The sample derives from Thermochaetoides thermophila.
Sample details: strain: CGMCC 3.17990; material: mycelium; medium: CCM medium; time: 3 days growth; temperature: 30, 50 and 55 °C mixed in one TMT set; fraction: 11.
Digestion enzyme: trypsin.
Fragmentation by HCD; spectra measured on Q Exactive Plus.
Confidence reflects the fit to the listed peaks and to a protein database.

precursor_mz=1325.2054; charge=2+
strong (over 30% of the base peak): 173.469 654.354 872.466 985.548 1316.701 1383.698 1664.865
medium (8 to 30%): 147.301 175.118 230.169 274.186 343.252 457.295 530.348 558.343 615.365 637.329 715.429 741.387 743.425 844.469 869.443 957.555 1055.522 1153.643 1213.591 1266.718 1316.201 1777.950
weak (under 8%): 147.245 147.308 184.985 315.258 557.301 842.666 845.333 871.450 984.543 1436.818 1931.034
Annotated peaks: b6+ 872.47, b7+ 985.55, y16+ 1664.87, y6+ 654.35, y13+ 1383.70, precursor-NH3++ 1316.70, a6+ 844.47, cleaved tag 230.17, b2+ 457.30, a7+ 957.56, b5+ 743.43, y6-NH3+ 637.33, b10+ 1266.72, precursor-H2O++ 1316.20, y7+ 741.39, y11+ 1213.59, b9+ 1153.64, b1+ 343.25, y2+ 274.19, b4+ 615.37, y17+ 1777.95, b3+ 558.34, a3+ 530.35, y9+ 1055.52, y8+ 869.44, y1+ 175.12, a5+ 715.43, y5+ 557.30, b12+ 1436.82, a1+ 315.26
Peptide candidates:
1. (+229.16)-LNTGQEIPAIGLGTWQSPPGEVR (0.99)
Modifications: a TMT 6/10/11-plex tag on the N-terminus
Elemental formula: C115[13C]4H190N31[15N]O36
Error: -6.1 ppm
Backbone bonds with an ion: 17 of 22
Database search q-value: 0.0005
Taxon: Chaetomium thermophilum
Observed mass: 2648.396 Da
Order taken from the database: P8-A9, G11-L12, G13-T14, P19-E21